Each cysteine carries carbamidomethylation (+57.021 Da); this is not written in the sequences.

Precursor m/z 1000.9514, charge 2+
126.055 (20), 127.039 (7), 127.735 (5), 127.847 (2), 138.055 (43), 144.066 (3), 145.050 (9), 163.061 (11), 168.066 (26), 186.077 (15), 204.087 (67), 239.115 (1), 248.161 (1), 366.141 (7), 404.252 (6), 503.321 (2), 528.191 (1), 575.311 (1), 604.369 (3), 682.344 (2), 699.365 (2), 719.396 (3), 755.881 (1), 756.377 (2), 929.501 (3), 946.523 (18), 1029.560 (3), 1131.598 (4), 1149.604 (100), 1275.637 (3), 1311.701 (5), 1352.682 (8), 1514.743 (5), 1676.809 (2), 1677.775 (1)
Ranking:
  LN(+1054.37)DTVGVTK [highly likely, 90%]
Mods: an N-glycan of composition HexNAc2Hex4 on N2 | Formula: C80H137N13O45 | Calculated mass: 1999.8832 Da | Error: +2.5 ppm | Intensity explained: 80% | Backbone bonds with an ion: 5 of 8 | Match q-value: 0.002 | Protein's organism: Homo sapiens | Residues whose order the peaks leave open: L1-N2, G6-V7, T8-K9
Interpreted peaks:
126.055 20 ?
127.039 7 ?
127.735 5 ?
127.847 2 ?
138.055 43 ox HexNAc fragment
144.066 3 ox HexNAc fragment
145.050 9 ?
163.061 11 ?
168.066 26 ox HexNAc-2H2O
186.077 15 ox HexNAc-H2O
204.087 67 ox HexNAc
239.115 1 ?
248.161 1 y2
366.141 7 ox HexHexNAc
404.252 6 y4
503.321 2 y5
528.191 1 ox Hex2HexNAc
575.311 1 Y1²⁺
604.369 3 y6
682.344 2 b7-NH3
699.365 2 b7
719.396 3 y7
755.881 1 ?
756.377 2 ?
929.501 3 ?
946.523 18 Y0
1029.560 3 ?
1131.598 4 ?
1149.604 100 Y1
1275.637 3 ?
1311.701 5 ?
1352.682 8 Y2
1514.743 5 Y3
1676.809 2 ?
1677.775 1 ?

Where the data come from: The sample comes from Homo sapiens. Conditions of this sample: material: integrin adhesion complexes from keratinocytes; time: 72 h culture; extract: DTBP-crosslinked integrin adhesion complex isolation, in-gel trypsin digestion. Enzyme: trypsin. Instrument: Q Exactive HF.